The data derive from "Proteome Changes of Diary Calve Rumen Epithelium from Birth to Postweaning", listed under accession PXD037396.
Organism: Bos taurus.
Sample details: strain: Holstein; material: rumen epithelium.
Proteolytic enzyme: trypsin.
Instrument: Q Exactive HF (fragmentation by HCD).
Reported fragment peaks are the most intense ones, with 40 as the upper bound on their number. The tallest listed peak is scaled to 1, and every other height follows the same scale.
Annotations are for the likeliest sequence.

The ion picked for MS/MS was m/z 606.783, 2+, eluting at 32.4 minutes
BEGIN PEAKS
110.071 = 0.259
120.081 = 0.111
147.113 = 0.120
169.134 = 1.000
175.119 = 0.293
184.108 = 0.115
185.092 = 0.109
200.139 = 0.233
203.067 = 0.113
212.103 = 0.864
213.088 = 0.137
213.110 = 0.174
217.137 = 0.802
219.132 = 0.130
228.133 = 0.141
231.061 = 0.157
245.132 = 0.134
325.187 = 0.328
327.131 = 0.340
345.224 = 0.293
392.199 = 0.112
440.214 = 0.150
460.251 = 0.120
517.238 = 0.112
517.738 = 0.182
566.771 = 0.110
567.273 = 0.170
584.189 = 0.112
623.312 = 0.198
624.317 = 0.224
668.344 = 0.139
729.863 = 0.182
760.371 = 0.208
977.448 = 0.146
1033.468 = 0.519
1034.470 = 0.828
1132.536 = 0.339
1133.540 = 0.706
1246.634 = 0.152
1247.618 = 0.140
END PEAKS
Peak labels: y1 147.113, y3 392.199, y5 668.344, b2 231.061, a2 203.067
Possible sequences:
- DDSNLYINMK | 90%
Monoisotopic mass: 1211.5492 Da
Bond coverage: 4 of 9
Protein: C-1-tetrahydrofolate synthase, cytoplasmic (MTHFD1, A4FUD0)
Order not shown by the fragments: S3-L5, Y6-I7, N8-M9